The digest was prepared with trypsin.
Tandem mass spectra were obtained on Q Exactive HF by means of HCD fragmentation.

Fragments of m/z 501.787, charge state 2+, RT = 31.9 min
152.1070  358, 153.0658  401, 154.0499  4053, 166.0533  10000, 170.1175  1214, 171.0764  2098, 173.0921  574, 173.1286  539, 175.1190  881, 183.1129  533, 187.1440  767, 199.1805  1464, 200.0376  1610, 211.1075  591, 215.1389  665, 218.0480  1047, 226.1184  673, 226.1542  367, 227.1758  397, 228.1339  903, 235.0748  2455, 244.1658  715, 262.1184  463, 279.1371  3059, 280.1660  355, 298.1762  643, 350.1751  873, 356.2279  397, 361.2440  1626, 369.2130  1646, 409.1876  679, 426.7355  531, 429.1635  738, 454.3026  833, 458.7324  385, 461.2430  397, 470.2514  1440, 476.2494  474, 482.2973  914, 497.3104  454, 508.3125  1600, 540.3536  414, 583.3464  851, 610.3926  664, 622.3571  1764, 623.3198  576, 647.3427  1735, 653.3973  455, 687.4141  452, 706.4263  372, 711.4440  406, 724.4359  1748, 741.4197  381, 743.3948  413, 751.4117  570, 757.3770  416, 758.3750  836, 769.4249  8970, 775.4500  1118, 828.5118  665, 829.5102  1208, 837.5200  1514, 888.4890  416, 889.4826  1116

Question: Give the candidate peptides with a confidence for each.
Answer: {"LNKPSIALM(ox)": 0.99}

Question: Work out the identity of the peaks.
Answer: y1+ +M(ox) (166.0533); y2+ +L (279.1371); y3+ +A (350.1751); y6+ +PSI (647.3427); y8+ +NK (889.4826); b2+ +LN (228.1339); b3+ +K (356.2279); b6+ +PSI (653.3973); b7+ +A (724.4359); b8+ +L (837.5200); y2-CH4SO+ (215.1389); y6-CH4SO+ (583.3464); y7-CH4SO+ (711.4440); b2-NH3+ (211.1075); b7-H2O+ (706.4263); internal-PSI-H2O (280.1660); internal-PSI (298.1762); internal-PSIA (369.2130); internal-PSIAL (482.2973)

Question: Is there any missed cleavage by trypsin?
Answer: Missed sites: 0.

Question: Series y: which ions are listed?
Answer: y1, y2, y3, y6 and y8.

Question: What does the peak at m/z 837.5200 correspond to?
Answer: The annotation at m/z 837.5200 is b8+, which stands for the first 8 residues (LNKPSIAL), charge 1+.